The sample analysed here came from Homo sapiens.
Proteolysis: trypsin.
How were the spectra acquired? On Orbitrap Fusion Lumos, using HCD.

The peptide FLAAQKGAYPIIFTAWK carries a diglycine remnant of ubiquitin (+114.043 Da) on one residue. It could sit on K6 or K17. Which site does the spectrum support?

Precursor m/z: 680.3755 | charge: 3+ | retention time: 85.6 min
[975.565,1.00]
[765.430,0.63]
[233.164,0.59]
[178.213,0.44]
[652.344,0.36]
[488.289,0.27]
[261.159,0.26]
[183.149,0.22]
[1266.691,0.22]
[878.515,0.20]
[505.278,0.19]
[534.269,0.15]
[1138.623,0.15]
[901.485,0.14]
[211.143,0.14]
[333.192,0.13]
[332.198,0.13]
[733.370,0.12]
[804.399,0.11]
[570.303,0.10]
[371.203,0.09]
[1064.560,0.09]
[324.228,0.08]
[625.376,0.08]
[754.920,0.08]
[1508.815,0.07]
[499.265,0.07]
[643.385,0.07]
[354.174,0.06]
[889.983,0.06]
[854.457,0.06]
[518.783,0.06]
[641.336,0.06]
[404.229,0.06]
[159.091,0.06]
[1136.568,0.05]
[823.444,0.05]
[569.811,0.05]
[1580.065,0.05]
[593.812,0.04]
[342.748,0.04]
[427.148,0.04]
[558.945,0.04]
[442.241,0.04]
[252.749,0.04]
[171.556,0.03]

Position of the modification: K6. Written out: FLAAQK(gg)GAYPIIFTAWK. The ions y5 at 652.344, y6 at 765.430 and y8 at 975.565 fit K6 and not K17.

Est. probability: 0.99
Identified fragments: y8 at 975.565 | y6 at 765.430 | a2 at 233.164 | y5 at 652.344 | y8++ at 488.289 | b2 at 261.159 | internal PI-CO at 183.149 | y11 at 1266.691 | y7 at 878.515 | y4 at 505.278 | internal K(gg)GAY at 534.269 | y9 at 1138.623 | b8 at 901.485 | internal PI at 211.143 | y2 at 333.192 | b3 at 332.198 | internal QK(gg) at 371.203 | b9 at 1064.560 | internal PII at 324.228 | y12++ at 754.920 | y12 at 1508.815 | internal AQK(gg)G at 499.265 | internal PIIFTA at 643.385 | y15++ at 889.983 | y14++ at 854.457 | y3 at 404.229 | Imm-W at 159.091 | y9++ at 569.811 | b8-H2O++ at 442.241